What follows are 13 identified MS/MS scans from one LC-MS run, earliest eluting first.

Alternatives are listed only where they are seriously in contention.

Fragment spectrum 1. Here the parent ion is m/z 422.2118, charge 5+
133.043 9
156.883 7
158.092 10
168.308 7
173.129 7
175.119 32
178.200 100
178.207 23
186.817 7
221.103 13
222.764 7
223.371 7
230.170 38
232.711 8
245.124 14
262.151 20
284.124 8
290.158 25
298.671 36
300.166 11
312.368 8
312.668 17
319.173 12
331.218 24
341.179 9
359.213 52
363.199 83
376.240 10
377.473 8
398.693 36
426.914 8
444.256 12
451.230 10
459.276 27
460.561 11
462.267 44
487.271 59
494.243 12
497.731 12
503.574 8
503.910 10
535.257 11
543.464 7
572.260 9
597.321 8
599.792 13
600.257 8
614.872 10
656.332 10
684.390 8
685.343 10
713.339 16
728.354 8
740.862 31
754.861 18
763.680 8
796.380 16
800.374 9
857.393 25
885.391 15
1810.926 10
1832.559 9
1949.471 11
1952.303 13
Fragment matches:
- 133.04: imm. C(cam)
- 158.09: y_1-NH3
- 175.12: y_1
- 230.17: whole tag
- 245.12: y_2-NH3
- 262.15: y_2
- 284.12: internal PGE
- 300.17: y_5++
- 312.67: b_3++
- 331.22: a_1
- 341.18: b_4++
- 359.21: b_1
- 363.20: y_3
- 398.69: b_5++
- 444.26: y_4-H2O
- 459.28: a_2
- 460.56: b_10+++
- 462.27: y_4
- 487.27: b_2
- 503.57: b_11+++
- 503.91: b_11+++ iso1
- 599.79: y_10++
- 656.33: y_11++
- 754.86: b_11++
- 796.38: b_5
Proposed sequence: (tmt)-EQHGDLC(cam)RPGEHVTSR, probability 0.99
Chemical formula: C83[13C]4H140N29[15N]O29S | Precursor error: -0.1 ppm | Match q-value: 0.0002 | Precursor neutral mass: 2106.023 Da | Order not shown by the fragments: C7-G10

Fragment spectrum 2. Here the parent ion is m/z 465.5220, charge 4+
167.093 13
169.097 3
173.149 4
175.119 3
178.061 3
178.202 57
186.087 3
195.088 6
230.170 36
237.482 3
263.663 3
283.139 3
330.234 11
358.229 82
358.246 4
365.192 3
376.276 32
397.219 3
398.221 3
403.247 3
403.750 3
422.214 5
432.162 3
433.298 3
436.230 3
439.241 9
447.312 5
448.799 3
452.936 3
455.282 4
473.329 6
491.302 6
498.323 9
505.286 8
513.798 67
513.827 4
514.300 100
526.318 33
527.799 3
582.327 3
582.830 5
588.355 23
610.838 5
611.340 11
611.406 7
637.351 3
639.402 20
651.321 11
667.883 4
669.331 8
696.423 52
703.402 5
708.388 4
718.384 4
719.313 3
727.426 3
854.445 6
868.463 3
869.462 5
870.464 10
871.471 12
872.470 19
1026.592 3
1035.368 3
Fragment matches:
- 167.09: internal GH-CO
- 169.10: internal PA
- 186.09: internal GQ
- 195.09: internal GH
- 230.17: whole tag
- 283.14: internal PGQ
- 330.23: a_1
- 358.23: b_1
- 376.28: y_1
- 439.24: internal PGQR
- 455.28: b_2
- 491.30: y_2
- 498.32: a_3
- 505.29: y_7-NH3++
- 513.80: y_7++
- 526.32: b_3
- 582.33: y_8++
- 582.83: y_8++ iso1
- 588.36: y_3
- 610.84: y_9++
- 611.41: a_4
- 639.40: b_4
- 651.32: internal PGQRPD
- 696.42: b_5
- 727.43: y_4-NH3
- 1026.59: y_7
Proposed sequence: (tmt)-QPALGHPGQRPDK(tmt), probability 0.99
Chemical formula: C76[13C]8H137N23[15N]2O22 | Precursor error: +0.5 ppm | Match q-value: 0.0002 | Precursor neutral mass: 1858.059 Da | Order not shown by the fragments: P7-R10

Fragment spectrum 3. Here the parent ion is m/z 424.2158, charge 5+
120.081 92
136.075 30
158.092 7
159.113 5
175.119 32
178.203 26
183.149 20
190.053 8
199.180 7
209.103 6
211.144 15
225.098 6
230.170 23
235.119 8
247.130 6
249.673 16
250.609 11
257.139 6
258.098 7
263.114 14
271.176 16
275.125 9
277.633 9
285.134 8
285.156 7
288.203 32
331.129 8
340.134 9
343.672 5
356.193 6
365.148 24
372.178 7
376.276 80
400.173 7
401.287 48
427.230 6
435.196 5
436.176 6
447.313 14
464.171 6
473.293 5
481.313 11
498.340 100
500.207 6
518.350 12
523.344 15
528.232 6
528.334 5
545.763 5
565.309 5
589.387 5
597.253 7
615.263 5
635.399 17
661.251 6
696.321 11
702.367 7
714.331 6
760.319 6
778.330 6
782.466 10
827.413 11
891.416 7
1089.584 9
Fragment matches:
- 120.08: imm. F
- 136.08: imm. Y
- 158.09: y_1-NH3
- 175.12: y_1
- 183.15: internal PL-CO
- 190.05: b_1
- 211.14: internal PL
- 225.10: internal HS
- 235.12: internal HP
- 247.13: internal HH-CO
- 249.67: y_4++
- 257.14: internal FH-CO
- 263.11: b_2-CH4SO
- 271.18: y_2-NH3
- 275.13: internal HH
- 285.13: internal FH
- 288.20: y_2
- 331.13: b_5-H2O++
- 340.13: b_5++
- 400.17: b_3-CH4SO
- 401.29: y_3
- 436.18: a_3
- 464.17: b_3
- 481.31: y_4-NH3
- 498.34: y_4
- 528.23: b_4-CH4SO
- 615.26: b_5-CH4SO
- 635.40: y_5
- 661.25: b_5-H2O
- 714.33: b_6-CH4SO
- 760.32: b_6-H2O
- 778.33: b_6
- 782.47: y_6
- 827.41: b_7-CH4SO
- 891.42: b_7
- 1089.58: y_9
Proposed sequence: (ac)-M(ox)HHQSVLHSGYFHPLLR, probability 0.99
Chemical formula: C96H141N29O24S | Precursor error: +0.1 ppm | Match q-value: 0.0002 | Precursor neutral mass: 2116.043 Da | Order not shown by the fragments: Q4-S5, S9-Y11

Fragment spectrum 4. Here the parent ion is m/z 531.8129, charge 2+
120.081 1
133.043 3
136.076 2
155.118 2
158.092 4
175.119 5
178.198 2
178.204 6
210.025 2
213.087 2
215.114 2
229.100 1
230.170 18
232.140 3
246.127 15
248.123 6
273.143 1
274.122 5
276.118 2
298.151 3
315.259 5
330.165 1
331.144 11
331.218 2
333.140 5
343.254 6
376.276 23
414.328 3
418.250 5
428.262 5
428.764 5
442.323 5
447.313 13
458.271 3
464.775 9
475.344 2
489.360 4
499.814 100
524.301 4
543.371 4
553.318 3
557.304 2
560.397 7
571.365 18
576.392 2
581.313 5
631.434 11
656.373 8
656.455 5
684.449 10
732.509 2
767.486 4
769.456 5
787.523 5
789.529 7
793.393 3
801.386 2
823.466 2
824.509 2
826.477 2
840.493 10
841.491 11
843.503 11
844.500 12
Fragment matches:
- 158.09: y_1-NH3
- 175.12: y_1
- 215.11: y_2-NH3
- 230.17: whole tag
- 232.14: y_2
- 315.26: a_1
- 343.25: b_1
- 414.33: a_2
- 428.26: y_4-CH4SO
- 442.32: b_2
- 499.81: parent-CH4SO++
- 543.37: a_3
- 557.30: y_5-CH4SO
- 571.37: b_3
- 656.37: y_6-CH4SO
- 656.46: a_4
- 684.45: b_4
- 767.49: b_5-CH4SO
- 824.51: b_6-CH4SO
Proposed sequence: (tmt)-IVELM(ox)GR, probability 0.90
Chemical formula: C43[13C]4H84N11[15N]O13S | Precursor error: +0.6 ppm | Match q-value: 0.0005 | Precursor neutral mass: 1061.611 Da | Order not shown by the fragments: none

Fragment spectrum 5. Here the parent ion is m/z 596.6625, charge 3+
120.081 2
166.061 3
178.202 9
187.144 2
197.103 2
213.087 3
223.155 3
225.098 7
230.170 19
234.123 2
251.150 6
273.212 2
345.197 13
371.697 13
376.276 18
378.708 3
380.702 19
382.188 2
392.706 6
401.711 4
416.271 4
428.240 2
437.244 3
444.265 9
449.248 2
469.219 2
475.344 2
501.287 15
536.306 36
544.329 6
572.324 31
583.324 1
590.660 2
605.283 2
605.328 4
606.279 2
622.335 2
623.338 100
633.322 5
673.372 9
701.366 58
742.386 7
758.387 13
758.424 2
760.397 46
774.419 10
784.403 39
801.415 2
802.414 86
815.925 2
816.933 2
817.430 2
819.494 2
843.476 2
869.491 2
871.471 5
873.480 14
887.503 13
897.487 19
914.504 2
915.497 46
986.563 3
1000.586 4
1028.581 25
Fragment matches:
- 197.10: internal HS-CO
- 223.16: internal LH-CO
- 225.10: internal HS
- 230.17: whole tag
- 251.15: internal LH
- 345.20: b_1
- 371.70: y_4-H2O++
- 376.28: y_1
- 380.70: y_4++
- 416.27: a_2
- 428.24: y_5-H2O++
- 437.24: y_5++
- 444.27: b_2
- 501.29: b_3
- 536.31: y_2
- 544.33: a_4
- 572.32: b_4
- 583.32: b_9++
- 590.66: parent-H2O+++
- 605.33: y_3-H2O
- 623.34: y_3
- 673.37: a_5
- 701.37: b_5
- 742.39: y_4-H2O
- 760.40: y_4
- 774.42: a_6
- 784.40: b_6-H2O
- 802.41: b_6
- 873.48: y_5
- 887.50: a_7
- 897.49: b_7-H2O
- 915.50: b_7
- 986.56: y_6
- 1000.59: a_8
- 1028.58: b_8
Proposed sequence: (tmt)-DVGAETLLHSC(cam)K(tmt), probability 0.99
Chemical formula: C71[13C]8H132N18[15N]2O24S | Precursor error: +0.2 ppm | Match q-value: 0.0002 | Precursor neutral mass: 1786.966 Da | Order not shown by the fragments: none

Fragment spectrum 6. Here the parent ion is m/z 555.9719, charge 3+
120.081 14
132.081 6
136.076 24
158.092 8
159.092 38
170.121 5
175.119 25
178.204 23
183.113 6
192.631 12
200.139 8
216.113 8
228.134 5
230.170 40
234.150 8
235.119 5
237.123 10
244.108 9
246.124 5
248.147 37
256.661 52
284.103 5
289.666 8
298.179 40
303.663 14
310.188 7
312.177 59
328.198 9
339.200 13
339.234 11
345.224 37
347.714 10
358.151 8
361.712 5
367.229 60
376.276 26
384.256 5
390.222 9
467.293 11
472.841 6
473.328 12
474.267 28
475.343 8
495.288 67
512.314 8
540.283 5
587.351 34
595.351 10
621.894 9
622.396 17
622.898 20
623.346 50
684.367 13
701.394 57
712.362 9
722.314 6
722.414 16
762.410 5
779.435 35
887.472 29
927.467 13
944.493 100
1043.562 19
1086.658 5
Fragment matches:
- 158.09: y_1-NH3
- 159.09: imm. W
- 175.12: y_1
- 200.14: internal QV-CO
- 216.11: internal GW-CO
- 228.13: internal QV
- 230.17: whole tag
- 244.11: internal GW
- 248.15: b_2++
- 303.66: b_3-NH3++
- 312.18: b_3++
- 328.20: y_3-NH3
- 339.23: a_1
- 345.22: y_3
- 358.15: internal GWN
- 361.71: b_4++
- 367.23: b_1
- 390.22: b_5++
- 467.29: a_2
- 474.27: y_4
- 495.29: b_2
- 540.28: b_7++
- 587.35: y_5
- 595.35: a_3
- 623.35: b_3
- 684.37: y_6-NH3
- 701.39: y_6
- 722.41: b_4
- 762.41: b_5-NH3
- 779.44: b_5
- 887.47: y_7
- 927.47: y_8-NH3
- 944.49: y_8
- 1043.56: y_9
Proposed sequence: (tmt)-HQQVGWNLEGLR, probability 0.99
Chemical formula: C71[13C]4H117N22[15N]O20 | Precursor error: -0.7 ppm | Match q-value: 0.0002 | Precursor neutral mass: 1664.894 Da | Order not shown by the fragments: G10-L11

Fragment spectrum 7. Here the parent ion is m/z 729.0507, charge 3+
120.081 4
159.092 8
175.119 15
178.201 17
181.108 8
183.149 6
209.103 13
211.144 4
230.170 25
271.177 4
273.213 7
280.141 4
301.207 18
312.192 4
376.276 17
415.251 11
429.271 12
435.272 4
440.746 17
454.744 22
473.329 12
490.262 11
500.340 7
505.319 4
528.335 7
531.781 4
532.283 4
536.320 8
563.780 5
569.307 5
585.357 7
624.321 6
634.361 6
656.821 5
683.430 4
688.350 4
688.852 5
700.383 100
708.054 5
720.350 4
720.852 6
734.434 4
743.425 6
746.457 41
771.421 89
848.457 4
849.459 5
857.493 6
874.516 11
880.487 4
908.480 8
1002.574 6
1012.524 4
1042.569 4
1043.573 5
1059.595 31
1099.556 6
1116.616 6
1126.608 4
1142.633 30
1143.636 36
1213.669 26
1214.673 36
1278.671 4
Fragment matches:
- 120.08: imm. F
- 175.12: y_1
- 181.11: internal AH-CO
- 183.15: internal PI-CO
- 209.10: internal AH
- 211.14: internal PI
- 230.17: whole tag
- 271.18: y_2-NH3
- 273.21: a_1
- 280.14: internal AHA
- 301.21: b_1
- 312.19: internal PIT
- 415.25: b_2
- 435.27: y_3
- 454.74: b_7++
- 490.26: b_8++
- 500.34: a_3
- 528.34: b_3
- 536.32: y_4
- 563.78: b_9++
- 585.36: b_4
- 700.38: b_5
- 720.35: b_12++
- 720.85: b_12++ iso1
- 743.43: a_6
- 746.46: y_6
- 771.42: b_6
- 857.49: y_7-NH3
- 874.52: y_7
- 880.49: a_7
- 908.48: b_7
- 1002.57: y_8
- 1042.57: y_9-NH3
- 1043.57: y_9-NH3 iso1
- 1059.60: y_9
- 1142.63: y_10-CH4SO
- 1143.64: y_10-CH4SO iso1
- 1213.67: y_11-CH4SO
- 1214.67: y_11-CH4SO iso1
Proposed sequence: (tmt)-ANIGDAHAM(ox)GQQPITFLR, probability 0.99
Chemical formula: C92[13C]4H154N27[15N]O28S | Precursor error: -0.5 ppm | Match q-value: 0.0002 | Precursor neutral mass: 2184.130 Da | Order not shown by the fragments: P13-I14, F16-L17

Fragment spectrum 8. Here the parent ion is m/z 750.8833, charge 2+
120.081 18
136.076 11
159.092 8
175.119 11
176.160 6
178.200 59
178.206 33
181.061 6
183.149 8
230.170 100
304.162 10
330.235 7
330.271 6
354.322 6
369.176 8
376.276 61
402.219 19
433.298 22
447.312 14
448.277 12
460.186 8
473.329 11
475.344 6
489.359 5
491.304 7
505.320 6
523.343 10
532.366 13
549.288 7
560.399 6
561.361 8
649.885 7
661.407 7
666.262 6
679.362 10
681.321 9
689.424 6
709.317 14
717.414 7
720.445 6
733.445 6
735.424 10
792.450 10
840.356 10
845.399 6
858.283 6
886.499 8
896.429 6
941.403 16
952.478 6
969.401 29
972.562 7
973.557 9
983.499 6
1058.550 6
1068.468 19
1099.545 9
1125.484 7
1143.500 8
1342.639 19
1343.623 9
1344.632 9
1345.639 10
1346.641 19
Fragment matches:
- 120.08: imm. F
- 230.17: whole tag
- 376.28: y_1
- 402.22: b_2
- 433.30: y_2
- 532.37: y_3
- 549.29: b_3
- 661.41: y_4
- 681.32: a_4
- 709.32: b_4
- 792.45: y_5
- 840.36: b_5
- 941.40: a_6
- 952.48: y_6
- 969.40: b_6
- 1068.47: b_7
- 1099.55: y_7
- 1125.48: b_8
Proposed sequence: (tmt)-GDFC(cam)MEVGK(tmt), probability 0.99
Chemical formula: C59[13C]8H107N13[15N]2O19S2 | Precursor error: +0.2 ppm | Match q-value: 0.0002 | Precursor neutral mass: 1499.752 Da | Order not shown by the fragments: G1-D2

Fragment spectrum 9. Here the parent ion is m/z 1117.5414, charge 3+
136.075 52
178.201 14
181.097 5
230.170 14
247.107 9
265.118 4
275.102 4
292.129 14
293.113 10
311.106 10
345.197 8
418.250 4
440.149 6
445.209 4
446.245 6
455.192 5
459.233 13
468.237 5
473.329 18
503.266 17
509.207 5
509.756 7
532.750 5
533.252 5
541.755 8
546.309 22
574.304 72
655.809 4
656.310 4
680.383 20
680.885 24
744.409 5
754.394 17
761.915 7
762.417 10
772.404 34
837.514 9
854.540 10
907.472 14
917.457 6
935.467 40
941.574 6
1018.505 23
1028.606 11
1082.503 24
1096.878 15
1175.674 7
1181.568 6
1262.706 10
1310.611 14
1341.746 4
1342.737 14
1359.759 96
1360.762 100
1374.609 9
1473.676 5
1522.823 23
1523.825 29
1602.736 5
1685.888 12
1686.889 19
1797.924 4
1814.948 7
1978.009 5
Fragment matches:
- 136.08: imm. Y
- 230.17: whole tag
- 247.11: internal TY-H2O
- 265.12: internal TY
- 275.10: internal YE-H2O
- 292.13: internal YQ
- 293.11: internal YE
- 311.11: internal YM(ox)
- 345.20: b_1
- 418.25: a_2
- 440.15: internal M(ox)YE
- 446.25: b_2
- 455.19: internal YQY
- 473.33: y_2
- 503.27: b_3
- 509.21: internal PTYM(ox)
- 546.31: a_4
- 574.30: b_4
- 680.38: y_10++
- 680.89: y_10++ iso1
- 744.41: a_6
- 754.39: b_6-H2O
- 761.92: y_11++
- 762.42: y_11++ iso1
- 772.40: b_6
- 837.51: y_5-NH3
- 854.54: y_5
- 907.47: y_13++
- 917.46: b_7-H2O
- 935.47: b_7
- 941.57: y_6
- 1018.51: b_8-CH4SO
- 1028.61: y_7
- 1082.50: b_8
- 1175.67: y_8
- 1181.57: b_9-CH4SO
- 1262.71: y_9
- 1310.61: b_10-CH4SO
- 1341.75: y_10-H2O
- 1342.74: y_10-NH3
- 1359.76: y_10
- 1360.76: y_10 iso1
- 1374.61: b_10
- 1473.68: b_11-CH4SO
- 1522.82: y_11
- 1523.83: y_11 iso1
- 1685.89: y_12
- 1686.89: y_12 iso1
Proposed sequence: (tmt)-DTGAPTYM(ox)YEYQYYPSFSSPQRPK(tmt), probability 0.99
Chemical formula: C148[13C]8H222N32[15N]2O46S | Precursor error: +0.5 ppm | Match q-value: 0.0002 | Precursor neutral mass: 3349.602 Da | Order not shown by the fragments: P5-T6, Y9-E10, P20-R22, P23-K24

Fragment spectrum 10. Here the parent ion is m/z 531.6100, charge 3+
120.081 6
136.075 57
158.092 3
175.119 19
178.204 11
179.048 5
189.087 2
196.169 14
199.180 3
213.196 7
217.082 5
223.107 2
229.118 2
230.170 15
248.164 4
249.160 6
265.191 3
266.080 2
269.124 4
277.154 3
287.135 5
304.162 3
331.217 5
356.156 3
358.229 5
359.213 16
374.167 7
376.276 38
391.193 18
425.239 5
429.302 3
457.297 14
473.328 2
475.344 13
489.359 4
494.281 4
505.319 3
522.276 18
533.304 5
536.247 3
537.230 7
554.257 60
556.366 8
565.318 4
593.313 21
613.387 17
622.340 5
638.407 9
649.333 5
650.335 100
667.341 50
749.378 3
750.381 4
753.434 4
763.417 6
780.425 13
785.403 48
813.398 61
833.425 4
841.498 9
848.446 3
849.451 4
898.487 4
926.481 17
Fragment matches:
- 136.08: imm. Y
- 158.09: y_1-NH3
- 175.12: y_1
- 189.09: internal SE-CO
- 217.08: internal SE
- 230.17: whole tag
- 249.16: internal YL-CO
- 277.15: internal YL
- 287.14: y_2-NH3
- 304.16: y_2
- 331.22: a_1
- 359.21: b_1
- 374.17: y_3-NH3
- 391.19: y_3
- 494.28: a_2
- 522.28: b_2
- 536.25: y_4-H2O
- 537.23: y_4-NH3
- 554.26: y_4
- 565.32: a_3
- 593.31: b_3
- 622.34: a_4
- 649.33: y_5-H2O
- 650.34: b_4
- 667.34: y_5
- 780.43: y_6
- 785.40: a_5
- 813.40: b_5
- 898.49: a_6
- 926.48: b_6
Proposed sequence: (tmt)-EYAGYLLYSER, probability 0.99
Chemical formula: C71[13C]4H110N15[15N]O22 | Precursor error: -0.2 ppm | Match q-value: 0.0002 | Precursor neutral mass: 1591.808 Da | Order not shown by the fragments: none

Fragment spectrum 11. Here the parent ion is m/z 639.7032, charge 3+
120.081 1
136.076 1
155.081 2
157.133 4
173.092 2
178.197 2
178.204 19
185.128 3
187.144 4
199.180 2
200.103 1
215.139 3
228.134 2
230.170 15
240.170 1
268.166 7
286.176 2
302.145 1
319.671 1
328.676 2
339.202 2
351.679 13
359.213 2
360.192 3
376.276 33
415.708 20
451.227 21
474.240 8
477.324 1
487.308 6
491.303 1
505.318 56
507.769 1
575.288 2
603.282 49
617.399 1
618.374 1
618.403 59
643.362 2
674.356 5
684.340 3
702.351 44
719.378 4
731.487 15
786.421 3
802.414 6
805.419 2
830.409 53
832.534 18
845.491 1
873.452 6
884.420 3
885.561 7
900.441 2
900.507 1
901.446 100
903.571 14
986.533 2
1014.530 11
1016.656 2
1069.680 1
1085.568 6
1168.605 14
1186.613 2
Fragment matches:
- 155.08: internal AT-H2O
- 157.13: internal AI-CO
- 173.09: internal AT
- 185.13: internal AI
- 187.14: internal TL-CO
- 200.10: internal QA
- 215.14: internal TL
- 228.13: internal VQ
- 230.17: whole tag
- 268.17: internal IAT-H2O
- 286.18: internal IAT
- 359.21: b_1
- 376.28: y_1
- 474.24: b_2
- 487.31: y_2-H2O
- 505.32: y_2
- 575.29: a_3
- 603.28: b_3
- 618.40: y_3
- 674.36: a_4
- 684.34: b_4-H2O
- 702.35: b_4
- 731.49: y_4
- 802.41: a_5
- 830.41: b_5
- 832.53: y_5
- 873.45: a_6
- 884.42: b_6-NH3
- 885.56: y_6-H2O
- 901.45: b_6
- 903.57: y_6
- 986.53: a_7
- 1014.53: b_7
- 1016.66: y_7
- 1069.68: y_8-H2O
- 1085.57: b_8
- 1168.61: b_9-H2O
- 1186.61: b_9
Proposed sequence: (tmt)-EDEVQAIATLIEK(tmt), probability 0.99
Chemical formula: C79[13C]8H147N17[15N]2O28 | Precursor error: +0.3 ppm | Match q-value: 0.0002 | Precursor neutral mass: 1916.088 Da | Order not shown by the fragments: none

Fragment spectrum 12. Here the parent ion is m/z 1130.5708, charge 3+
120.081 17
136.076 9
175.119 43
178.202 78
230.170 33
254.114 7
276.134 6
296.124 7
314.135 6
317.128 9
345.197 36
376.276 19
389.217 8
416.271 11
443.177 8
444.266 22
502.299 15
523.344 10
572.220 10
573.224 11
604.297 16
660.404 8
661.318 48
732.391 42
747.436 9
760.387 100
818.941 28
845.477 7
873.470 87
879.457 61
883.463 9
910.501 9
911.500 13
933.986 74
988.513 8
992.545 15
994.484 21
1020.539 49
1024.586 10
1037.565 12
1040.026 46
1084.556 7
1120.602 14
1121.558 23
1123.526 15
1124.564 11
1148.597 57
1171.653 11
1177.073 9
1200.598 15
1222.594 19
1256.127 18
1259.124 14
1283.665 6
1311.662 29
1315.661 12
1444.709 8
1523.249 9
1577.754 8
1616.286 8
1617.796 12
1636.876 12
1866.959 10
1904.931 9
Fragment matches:
- 120.08: imm. F
- 136.08: imm. Y
- 175.12: y_1
- 230.17: whole tag
- 276.13: internal FQ
- 296.12: internal PDT-H2O
- 314.14: internal PDT
- 317.13: internal VC(cam)G
- 345.20: b_1
- 389.22: y_3
- 416.27: a_2
- 443.18: internal PDTE
- 444.27: b_2
- 502.30: y_4
- 604.30: b_3
- 661.32: b_4
- 732.39: y_6
- 760.39: b_5
- 818.94: y_12++
- 845.48: a_6
- 873.47: b_6
- 879.46: y_7
- 883.46: y_13++
- 933.99: y_14++
- 992.55: a_7
- 994.48: y_8
- 1020.54: b_7
- 1040.03: y_16++
- 1084.56: b_15++
- 1120.60: a_8
- 1121.56: y_17++
- 1123.53: y_9
- 1124.56: parent-H2O+++
- 1148.60: b_8
- 1177.07: y_18-NH3++
- 1222.59: y_10
- 1256.13: b_18++
- 1259.12: y_19++
- 1283.67: a_9
- 1311.66: b_9
- 1315.66: y_20++
- 1444.71: b_21++
- 1523.25: y_24++
- 1636.88: y_12
- 1866.96: y_14
Proposed sequence: (tmt)-DVC(cam)GVLFQYPDTEGK(tmt)VEDFTELVDR, probability 0.99
Chemical formula: C145[13C]8H235N33[15N]2O49S | Precursor error: +0.1 ppm | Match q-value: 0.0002 | Precursor neutral mass: 3388.691 Da | Order not shown by the fragments: P10-D11, G14-K15, T20-E21, V23-D24

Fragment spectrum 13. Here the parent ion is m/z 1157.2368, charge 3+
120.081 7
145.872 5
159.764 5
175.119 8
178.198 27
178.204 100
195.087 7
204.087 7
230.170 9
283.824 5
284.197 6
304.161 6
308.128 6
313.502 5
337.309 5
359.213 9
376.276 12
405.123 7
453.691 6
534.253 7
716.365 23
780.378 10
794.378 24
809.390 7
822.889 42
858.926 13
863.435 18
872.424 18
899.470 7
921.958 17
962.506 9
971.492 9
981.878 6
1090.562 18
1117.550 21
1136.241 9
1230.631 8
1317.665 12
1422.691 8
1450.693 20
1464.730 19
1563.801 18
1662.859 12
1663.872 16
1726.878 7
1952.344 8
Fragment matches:
- 120.08: imm. F
- 175.12: y_1
- 230.17: whole tag
- 304.16: y_2
- 359.21: b_1
- 534.25: y_4
- 716.37: b_4
- 794.38: b_12++
- 822.89: b_13++
- 863.44: b_5
- 872.42: b_14++
- 921.96: b_15++
- 962.51: b_6
- 971.49: b_16++
- 1090.56: b_7
- 1117.55: y_11-CH4SO
- 1230.63: y_12-CH4SO
- 1317.67: y_13-CH4SO
- 1422.69: a_11
- 1450.69: b_11
- 1464.73: y_14-CH4SO
- 1563.80: y_15-CH4SO
- 1726.88: y_16
Proposed sequence: (tmt)-EIEDFVQSSGEHGVVVFSLGSM(ox)VGSITEER, probability 0.90
Chemical formula: C147[13C]4H238N37[15N]O53S | Precursor error: -1.0 ppm | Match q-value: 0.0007 | Precursor neutral mass: 3468.689 Da | Order not shown by the fragments: I2-D4, S8-E11, F17-I26, T27-E28

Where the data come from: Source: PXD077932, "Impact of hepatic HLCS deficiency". This one is from Mus musculus. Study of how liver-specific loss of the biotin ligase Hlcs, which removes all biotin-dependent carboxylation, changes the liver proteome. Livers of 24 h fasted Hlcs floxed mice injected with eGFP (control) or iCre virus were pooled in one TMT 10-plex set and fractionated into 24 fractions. Recorded for this sample: run type: fraction series; material: liver; genotype: Hlcs floxed; time: 24 h fasted; tmt mix: eGFP-injected control and iCre-injected Hlcs liver knockout; fraction: 2. Digestion was done with trypsin. Instrument used: Orbitrap Fusion Lumos. Fragmentation used: HCD.